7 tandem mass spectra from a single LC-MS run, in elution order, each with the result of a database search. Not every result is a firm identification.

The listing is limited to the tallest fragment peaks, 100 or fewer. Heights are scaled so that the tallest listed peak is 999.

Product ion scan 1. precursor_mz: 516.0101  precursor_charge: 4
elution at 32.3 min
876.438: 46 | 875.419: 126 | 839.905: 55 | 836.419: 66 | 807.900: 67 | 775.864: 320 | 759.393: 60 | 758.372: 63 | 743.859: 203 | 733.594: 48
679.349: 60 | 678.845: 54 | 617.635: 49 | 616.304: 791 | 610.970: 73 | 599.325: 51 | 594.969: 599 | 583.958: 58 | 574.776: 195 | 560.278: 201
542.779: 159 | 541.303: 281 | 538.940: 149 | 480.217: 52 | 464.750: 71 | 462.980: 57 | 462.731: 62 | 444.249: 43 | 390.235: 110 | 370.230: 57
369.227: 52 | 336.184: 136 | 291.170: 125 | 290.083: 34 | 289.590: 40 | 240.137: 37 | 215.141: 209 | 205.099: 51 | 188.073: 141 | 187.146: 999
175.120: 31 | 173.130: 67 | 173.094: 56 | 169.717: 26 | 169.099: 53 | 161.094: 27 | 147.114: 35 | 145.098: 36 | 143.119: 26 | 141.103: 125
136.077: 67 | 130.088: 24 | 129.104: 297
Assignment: TLPAKC(+57.02)ELPM(+15.99)RDNEVGSK
Confidence in the match: 70%
Lower-ranked matches: TLPAKC(+57.02)ELP(+15.99)MRDNEVGSK [5%]
Too few site-determining ions to place the modification firmly.
Fragment annotation (top candidate): 129.104 -> y1-H2O | 130.088 -> y1-NH3 | 141.103 -> int PA-CO | 147.114 -> y1 | 169.099 -> int PA | 187.146 -> a2 | 215.141 -> b2 | 290.083 -> int C(+57.02)E | 291.170 -> y3 | 336.184 -> b6^2+ | 390.235 -> y4 | 542.779 -> y10-CH4SO^2+ | 560.278 -> y14^3+ | 574.776 -> y10^2+ | 583.958 -> y15^3+ | 616.304 -> y16^3+ | 743.859 -> y13-CH4SO^2+ | 775.864 -> y13^2+ | 836.419 -> b14^2+ | 839.905 -> y14^2+ | 875.419 -> y15^2+

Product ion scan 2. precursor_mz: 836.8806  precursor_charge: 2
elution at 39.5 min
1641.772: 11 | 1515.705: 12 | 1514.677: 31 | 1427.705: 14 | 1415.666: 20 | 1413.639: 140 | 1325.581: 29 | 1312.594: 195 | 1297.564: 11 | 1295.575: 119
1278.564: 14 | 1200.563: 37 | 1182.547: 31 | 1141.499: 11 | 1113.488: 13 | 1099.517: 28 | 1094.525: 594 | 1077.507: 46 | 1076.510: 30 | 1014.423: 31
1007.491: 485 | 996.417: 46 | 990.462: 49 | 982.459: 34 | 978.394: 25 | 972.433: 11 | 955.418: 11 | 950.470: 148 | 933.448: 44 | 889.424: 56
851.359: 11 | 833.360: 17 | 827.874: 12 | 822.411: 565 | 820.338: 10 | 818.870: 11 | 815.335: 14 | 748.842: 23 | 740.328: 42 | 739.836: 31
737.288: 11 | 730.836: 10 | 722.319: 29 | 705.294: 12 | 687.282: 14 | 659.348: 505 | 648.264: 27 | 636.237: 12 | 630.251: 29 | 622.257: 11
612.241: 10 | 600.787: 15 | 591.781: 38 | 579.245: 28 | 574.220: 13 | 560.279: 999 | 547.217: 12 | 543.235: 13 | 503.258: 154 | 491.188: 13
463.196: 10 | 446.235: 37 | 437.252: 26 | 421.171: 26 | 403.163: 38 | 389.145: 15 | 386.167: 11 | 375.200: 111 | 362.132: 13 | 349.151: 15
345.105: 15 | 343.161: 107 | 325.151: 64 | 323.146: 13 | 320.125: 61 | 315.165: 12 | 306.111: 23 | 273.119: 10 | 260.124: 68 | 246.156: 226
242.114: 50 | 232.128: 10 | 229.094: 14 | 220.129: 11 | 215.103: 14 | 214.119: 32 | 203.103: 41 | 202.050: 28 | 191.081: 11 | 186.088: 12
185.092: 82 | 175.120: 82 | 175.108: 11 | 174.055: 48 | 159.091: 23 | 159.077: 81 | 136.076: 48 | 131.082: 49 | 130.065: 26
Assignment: KAGTM(+31.99)SDQYVAAQDR
Confidence in the match: 30%
Fragment annotation: 136.076 -> Y immonium | 175.120 -> y1 | 273.119 -> y2-NH3 | 386.167 -> int AAQD | 560.279 -> y5 | 659.348 -> y6 | 705.294 -> b7-H2O | 822.411 -> y7 | 827.874 -> prec-H2O^2+ | 851.359 -> b8 | 933.448 -> y8-NH3 | 950.470 -> y8 | 996.417 -> b9-H2O | 1014.423 -> b9 | 1113.488 -> b10

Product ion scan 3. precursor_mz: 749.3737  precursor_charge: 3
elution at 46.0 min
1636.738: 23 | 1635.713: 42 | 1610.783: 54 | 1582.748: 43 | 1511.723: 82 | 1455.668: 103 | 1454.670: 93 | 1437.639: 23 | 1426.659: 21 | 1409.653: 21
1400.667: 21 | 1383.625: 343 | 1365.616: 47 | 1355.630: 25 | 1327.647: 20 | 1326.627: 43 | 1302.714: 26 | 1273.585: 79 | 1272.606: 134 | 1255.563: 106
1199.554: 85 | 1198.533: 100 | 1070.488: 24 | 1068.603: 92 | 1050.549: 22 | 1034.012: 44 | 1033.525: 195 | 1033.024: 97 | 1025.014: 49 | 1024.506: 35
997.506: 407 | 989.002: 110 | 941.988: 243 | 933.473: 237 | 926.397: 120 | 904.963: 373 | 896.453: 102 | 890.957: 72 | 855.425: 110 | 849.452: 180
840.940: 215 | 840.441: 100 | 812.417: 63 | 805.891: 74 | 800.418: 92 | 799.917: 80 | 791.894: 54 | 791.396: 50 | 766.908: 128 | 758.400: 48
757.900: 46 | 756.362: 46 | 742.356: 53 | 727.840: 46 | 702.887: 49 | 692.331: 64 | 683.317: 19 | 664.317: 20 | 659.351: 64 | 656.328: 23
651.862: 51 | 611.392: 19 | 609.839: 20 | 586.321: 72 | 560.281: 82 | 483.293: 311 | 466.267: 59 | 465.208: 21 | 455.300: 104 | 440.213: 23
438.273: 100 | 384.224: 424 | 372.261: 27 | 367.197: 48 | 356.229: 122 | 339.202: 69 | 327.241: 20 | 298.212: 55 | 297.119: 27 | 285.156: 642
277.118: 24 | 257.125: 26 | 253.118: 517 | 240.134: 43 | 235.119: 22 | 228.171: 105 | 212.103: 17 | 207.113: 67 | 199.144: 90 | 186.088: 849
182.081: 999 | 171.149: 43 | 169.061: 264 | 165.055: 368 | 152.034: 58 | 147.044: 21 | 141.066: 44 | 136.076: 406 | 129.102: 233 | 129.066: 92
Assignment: GQVVVKPGTTTPHTEFEGQAY
Confidence in the match: 99%
Fragment annotation: 136.076 -> Y immonium | 169.061 -> b2-NH3 | 171.149 -> int VV-CO | 182.081 -> y1 | 186.088 -> b2 | 199.144 -> int VV | 228.171 -> int VK | 235.119 -> int PH | 253.118 -> y2 | 257.125 -> int GQA | 277.118 -> int EF | 285.156 -> b3 | 298.212 -> int VVV | 327.241 -> int VVK | 356.229 -> a4 | 367.197 -> b4-NH3 | 384.224 -> b4 | 455.300 -> a5 | 465.208 -> int PHTE | 466.267 -> b5-NH3 | 483.293 -> b5 | 611.392 -> b6 | 651.862 -> b13^2+ | 757.900 -> b15-H2O^2+ | 758.400 -> b15-NH3^2+ | 766.908 -> b15^2+ | 840.441 -> b16^2+ | 896.453 -> b17-NH3^2+ | 904.963 -> b17^2+ | 926.397 -> y8-H2O | 933.473 -> b18^2+ | 997.506 -> b19^2+ | 1024.506 -> b20-NH3^2+ | 1025.014 -> b20-NH3^2+ isotope | 1033.024 -> b20^2+ | 1033.525 -> b20^2+ isotope | 1068.603 -> b11 | 1302.714 -> b13

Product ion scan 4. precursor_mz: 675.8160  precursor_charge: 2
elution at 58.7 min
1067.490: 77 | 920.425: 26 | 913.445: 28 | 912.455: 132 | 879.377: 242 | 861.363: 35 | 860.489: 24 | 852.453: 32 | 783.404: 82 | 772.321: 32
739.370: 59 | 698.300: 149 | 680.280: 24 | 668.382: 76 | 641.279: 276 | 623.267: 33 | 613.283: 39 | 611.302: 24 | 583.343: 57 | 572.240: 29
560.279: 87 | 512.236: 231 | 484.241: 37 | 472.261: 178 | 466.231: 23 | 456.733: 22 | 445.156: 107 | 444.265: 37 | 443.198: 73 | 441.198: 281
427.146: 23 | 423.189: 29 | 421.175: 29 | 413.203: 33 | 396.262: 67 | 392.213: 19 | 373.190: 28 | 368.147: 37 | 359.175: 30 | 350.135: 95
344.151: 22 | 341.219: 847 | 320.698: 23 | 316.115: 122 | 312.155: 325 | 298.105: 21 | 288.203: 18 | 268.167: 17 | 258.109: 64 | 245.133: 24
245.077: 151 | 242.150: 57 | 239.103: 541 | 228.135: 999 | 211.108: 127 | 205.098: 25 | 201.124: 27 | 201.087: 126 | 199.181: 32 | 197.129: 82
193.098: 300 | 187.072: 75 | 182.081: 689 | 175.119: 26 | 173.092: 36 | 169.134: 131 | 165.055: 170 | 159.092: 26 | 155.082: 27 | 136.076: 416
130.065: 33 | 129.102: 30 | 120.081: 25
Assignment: VQIMPVDEAEGY
Confidence in the match: 99%
Fragment annotation: 136.076 -> Y immonium | 169.134 -> int PV-CO | 173.092 -> int EA-CO | 182.081 -> y1 | 187.072 -> int EG | 197.129 -> int PV | 201.087 -> int EA | 211.108 -> b2-NH3 | 228.135 -> b2 | 239.103 -> y2 | 242.150 -> int QI | 245.077 -> int DE | 245.133 -> int IM | 258.109 -> int AEG | 298.105 -> int DEA-H2O | 312.155 -> int PVD | 316.115 -> int DEA | 341.219 -> b3 | 350.135 -> y3-H2O | 368.147 -> y3 | 373.190 -> int QIM | 421.175 -> y4-H2O | 441.198 -> int PVDE | 443.198 -> int MPVD | 444.265 -> a4 | 445.156 -> int DEAE | 472.261 -> b4 | 512.236 -> int PVDEA | 641.279 -> int PVDEAE | 668.382 -> b6 | 783.404 -> b7 | 861.363 -> y8-H2O | 879.377 -> y8 | 912.455 -> b8

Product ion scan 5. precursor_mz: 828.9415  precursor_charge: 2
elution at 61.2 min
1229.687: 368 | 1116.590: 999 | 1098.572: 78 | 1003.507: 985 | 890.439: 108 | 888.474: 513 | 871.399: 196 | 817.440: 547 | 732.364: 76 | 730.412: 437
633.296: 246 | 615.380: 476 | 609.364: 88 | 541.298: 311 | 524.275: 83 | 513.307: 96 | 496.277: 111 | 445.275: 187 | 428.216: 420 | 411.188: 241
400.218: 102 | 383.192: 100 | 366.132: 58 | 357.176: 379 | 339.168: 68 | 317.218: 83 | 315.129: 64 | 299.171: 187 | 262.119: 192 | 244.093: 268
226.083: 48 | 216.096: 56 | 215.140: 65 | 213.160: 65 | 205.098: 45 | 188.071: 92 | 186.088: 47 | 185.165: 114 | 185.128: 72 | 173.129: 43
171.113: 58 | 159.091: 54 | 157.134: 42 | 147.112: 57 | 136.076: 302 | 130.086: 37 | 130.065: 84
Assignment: LANELLDASN(+0.98)GLGAAVK
Confidence in the match: 99%
Fragment annotation: 130.086 -> y1-NH3 | 147.112 -> y1 | 157.134 -> a2 | 171.113 -> int GL | 185.128 -> b2 | 186.088 -> int AN | 216.096 -> int NE-CO | 226.083 -> int NE-H2O | 244.093 -> int NE | 299.171 -> b3 | 315.129 -> int ANE | 317.218 -> y3 | 339.168 -> int NEL-H2O | 357.176 -> int NEL | 400.218 -> y9-H2O^2+ | 411.188 -> b4-NH3 | 428.216 -> b4 | 445.275 -> y5 | 524.275 -> b5-NH3 | 541.298 -> b5 | 615.380 -> y7 | 730.412 -> y8 | 817.440 -> y9 | 888.474 -> y10 | 1003.507 -> y11 | 1098.572 -> y12-H2O | 1116.590 -> y12 | 1229.687 -> y13

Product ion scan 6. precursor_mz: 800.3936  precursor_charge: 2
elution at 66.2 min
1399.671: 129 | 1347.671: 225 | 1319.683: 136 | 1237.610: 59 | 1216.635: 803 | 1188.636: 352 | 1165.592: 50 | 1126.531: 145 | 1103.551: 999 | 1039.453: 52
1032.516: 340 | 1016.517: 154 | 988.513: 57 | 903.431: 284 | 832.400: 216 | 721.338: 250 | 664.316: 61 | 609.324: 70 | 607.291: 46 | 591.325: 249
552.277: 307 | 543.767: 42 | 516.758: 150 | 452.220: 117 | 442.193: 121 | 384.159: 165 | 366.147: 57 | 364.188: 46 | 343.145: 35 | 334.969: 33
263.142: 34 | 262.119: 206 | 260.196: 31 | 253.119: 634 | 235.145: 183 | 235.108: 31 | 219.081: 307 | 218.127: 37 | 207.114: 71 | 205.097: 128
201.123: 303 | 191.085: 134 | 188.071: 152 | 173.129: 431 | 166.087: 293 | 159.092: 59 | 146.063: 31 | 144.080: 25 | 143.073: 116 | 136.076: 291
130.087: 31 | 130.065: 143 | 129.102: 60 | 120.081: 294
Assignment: TVYARPGTADAIMSF
Confidence in the match: 99%
Fragment annotation: 120.081 -> F immonium | 136.076 -> Y immonium | 166.087 -> y1 | 173.129 -> a2 | 191.085 -> int MS-CO | 201.123 -> b2 | 219.081 -> int MS | 235.108 -> y2-H2O | 235.145 -> int VY-CO | 253.119 -> y2 | 263.142 -> int VY | 364.188 -> b3 | 366.147 -> y3-H2O | 384.159 -> y3 | 442.193 -> int PGTAD | 516.758 -> b10^2+ | 543.767 -> b11-NH3^2+ | 552.277 -> b11^2+ | 591.325 -> b5 | 1032.516 -> b10 | 1103.551 -> b11 | 1188.636 -> a12 | 1216.635 -> b12 | 1319.683 -> a13 | 1347.671 -> b13 | 1399.671 -> y13

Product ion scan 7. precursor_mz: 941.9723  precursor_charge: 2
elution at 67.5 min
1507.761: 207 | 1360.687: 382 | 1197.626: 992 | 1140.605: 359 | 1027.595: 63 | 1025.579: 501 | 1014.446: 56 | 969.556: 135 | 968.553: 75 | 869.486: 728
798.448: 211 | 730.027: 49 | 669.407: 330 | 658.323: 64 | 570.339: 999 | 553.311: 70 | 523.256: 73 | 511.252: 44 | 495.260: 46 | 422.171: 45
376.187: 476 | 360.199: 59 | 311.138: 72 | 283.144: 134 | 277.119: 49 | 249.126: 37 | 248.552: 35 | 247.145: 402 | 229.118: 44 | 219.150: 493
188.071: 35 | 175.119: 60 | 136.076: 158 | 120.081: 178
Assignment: FVEFYGN(+0.98)GVAEVPLANR
Confidence in the match: 99%
Fragment annotation: 120.081 -> F immonium | 136.076 -> Y immonium | 175.119 -> y1 | 219.150 -> a2 | 229.118 -> int VE | 247.145 -> b2 | 249.126 -> int EF-CO | 277.119 -> int EF | 283.144 -> int FY-CO | 311.138 -> int FY | 360.199 -> y3 | 376.187 -> b3 | 495.260 -> a4 | 523.256 -> b4 | 553.311 -> y5-NH3 | 570.339 -> y5 | 669.407 -> y6 | 798.448 -> y7 | 869.486 -> y8 | 968.553 -> y9 | 1025.579 -> y10 | 1140.605 -> y11 | 1197.626 -> y12 | 1360.687 -> y13 | 1507.761 -> y14

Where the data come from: The digesting enzyme was trypsin. Spectra were recorded on Q Exactive using HCD fragmentation.